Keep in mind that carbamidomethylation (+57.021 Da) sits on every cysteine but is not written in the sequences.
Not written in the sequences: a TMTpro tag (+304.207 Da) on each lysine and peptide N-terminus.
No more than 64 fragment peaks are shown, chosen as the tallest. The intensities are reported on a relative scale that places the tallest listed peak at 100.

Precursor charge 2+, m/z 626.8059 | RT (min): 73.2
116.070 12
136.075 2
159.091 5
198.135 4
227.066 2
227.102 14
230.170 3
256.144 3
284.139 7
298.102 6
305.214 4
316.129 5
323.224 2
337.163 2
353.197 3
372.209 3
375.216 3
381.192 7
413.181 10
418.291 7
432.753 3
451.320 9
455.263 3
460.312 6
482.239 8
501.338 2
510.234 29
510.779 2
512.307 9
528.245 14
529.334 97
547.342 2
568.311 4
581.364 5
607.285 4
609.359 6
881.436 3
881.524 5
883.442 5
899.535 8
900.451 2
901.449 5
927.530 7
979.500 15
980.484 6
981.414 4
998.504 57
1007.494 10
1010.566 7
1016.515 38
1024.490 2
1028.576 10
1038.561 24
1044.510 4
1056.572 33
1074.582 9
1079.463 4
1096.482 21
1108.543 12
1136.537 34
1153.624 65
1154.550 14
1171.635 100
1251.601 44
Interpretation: RS[Phospho]PPWEP
Estimated confidence: high, 90%
Other contenders: n/a
Mass error: -0.1 ppm
Intensity explained: 11%
Cleavages seen: 2 of 6
Protein match: Set1/Ash2 histone methyltransferase complex subunit ASH2 (Ash2l, Q91X20)
Organism: Mus musculus
Peaks accounted for:
* 116.070 = y1
* 528.245 = y4
* 227.102 = y2-H2O
* 413.181 = y3-H2O
* 510.234 = y4-H2O
* 607.285 = y5-H2O
* 159.091 = Imm-W
* 305.214 = intact tag

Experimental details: In terms of species, the sample is from Mus musculus. Experimental condition: material: chondrocytes; extract: phosphopeptide enriched (Fe-NTA); fraction: 12. The peptides result from digestion with trypsin. The peptides were measured on Orbitrap Fusion Lumos.